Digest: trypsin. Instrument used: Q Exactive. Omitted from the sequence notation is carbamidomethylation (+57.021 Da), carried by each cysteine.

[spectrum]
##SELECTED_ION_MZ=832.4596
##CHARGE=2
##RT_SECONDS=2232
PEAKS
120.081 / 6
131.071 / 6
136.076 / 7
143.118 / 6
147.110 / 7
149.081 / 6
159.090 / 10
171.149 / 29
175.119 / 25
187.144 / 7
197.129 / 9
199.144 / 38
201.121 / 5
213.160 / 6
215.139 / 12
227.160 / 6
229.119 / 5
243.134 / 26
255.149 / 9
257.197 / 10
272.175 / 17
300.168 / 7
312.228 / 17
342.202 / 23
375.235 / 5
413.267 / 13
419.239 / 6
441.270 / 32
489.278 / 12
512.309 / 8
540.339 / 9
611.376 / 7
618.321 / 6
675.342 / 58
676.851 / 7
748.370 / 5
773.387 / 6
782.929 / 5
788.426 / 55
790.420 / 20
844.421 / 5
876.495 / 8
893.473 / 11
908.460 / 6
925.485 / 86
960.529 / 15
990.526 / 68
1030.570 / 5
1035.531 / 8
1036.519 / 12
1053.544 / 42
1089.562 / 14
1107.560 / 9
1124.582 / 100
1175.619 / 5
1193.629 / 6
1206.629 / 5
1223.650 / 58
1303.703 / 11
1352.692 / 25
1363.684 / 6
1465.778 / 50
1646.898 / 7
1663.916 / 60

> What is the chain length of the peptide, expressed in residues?
15 residues.

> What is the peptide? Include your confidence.
1. VVLEVAQHLGENTVR	99%

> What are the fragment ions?
y1+ = 175.12, y3+ = 375.24, y4+ = 489.28, y5+ = 618.32, y6+ = 675.34, y7+ = 788.43, y8+ = 925.49, y9+ = 1053.54, y10+ = 1124.58, y11+ = 1223.65, y12+ = 1352.69, y12++ = 676.85, y13+ = 1465.78, y14++ = 782.93, b2+ = 199.14, b3+ = 312.23, b4+ = 441.27, b5+ = 540.34, b6+ = 611.38, b8+ = 876.50, y8-NH3+ = 908.46, y9-H2O+ = 1035.53, y9-NH3+ = 1036.52, y10-NH3+ = 1107.56, y11-NH3+ = 1206.63, a2+ = 171.15, parent+ = 1663.92, internal-TV = 201.12, internal-VL = 213.16, internal-LE-CO = 215.14, internal-EV = 229.12, internal-LE = 243.13, internal-VLE = 342.20

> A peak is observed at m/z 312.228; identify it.
The ion observed at m/z 312.228 is b3+. It represents the first 3 residues (VVL), charge 1+.

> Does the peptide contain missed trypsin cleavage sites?
No.

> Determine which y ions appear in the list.
y1, y3, y4, y5, y6, y7, y8, y9, y10, y11, y12, y13 and y14.